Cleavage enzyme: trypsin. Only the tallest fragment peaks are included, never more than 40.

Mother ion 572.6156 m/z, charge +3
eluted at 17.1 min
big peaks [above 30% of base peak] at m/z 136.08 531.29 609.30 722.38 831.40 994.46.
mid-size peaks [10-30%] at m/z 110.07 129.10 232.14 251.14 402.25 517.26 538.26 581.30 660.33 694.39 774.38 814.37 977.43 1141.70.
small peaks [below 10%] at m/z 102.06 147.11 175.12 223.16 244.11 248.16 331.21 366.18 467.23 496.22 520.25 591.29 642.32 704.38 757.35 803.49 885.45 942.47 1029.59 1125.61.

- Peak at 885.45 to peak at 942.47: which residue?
  That is a gap of 57.02, so it matches glycine (G) (residue mass 57.02).

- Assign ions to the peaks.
  175.12 y1 | 232.14 y2 | 331.21 y3 | 402.25 y4 | 531.29 y5 | 660.33 y6 | 774.38 y7 | 831.40 y8 | 994.46 y9 | 366.18 b3 | 467.23 b4 | 538.26 b5 | 609.30 b6 | 722.38 b7 | 885.45 b8 | 942.47 b9 | 642.32 y6-H2O | 757.35 y7-NH3 | 814.37 y8-NH3 | 977.43 y9-NH3 | 520.25 b5-H2O | 591.29 b6-H2O | 704.38 b7-H2O | 223.16 a2 | 581.30 a6 | 694.39 a7 | 102.06 imm E | 110.07 imm H | 136.08 imm Y

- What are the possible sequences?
  HIDTAAIYGNEEAVGR
ID confidence: 0.99

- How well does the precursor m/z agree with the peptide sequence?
  Taking 572.6164 as the calculated m/z, the error equals -1.5 ppm.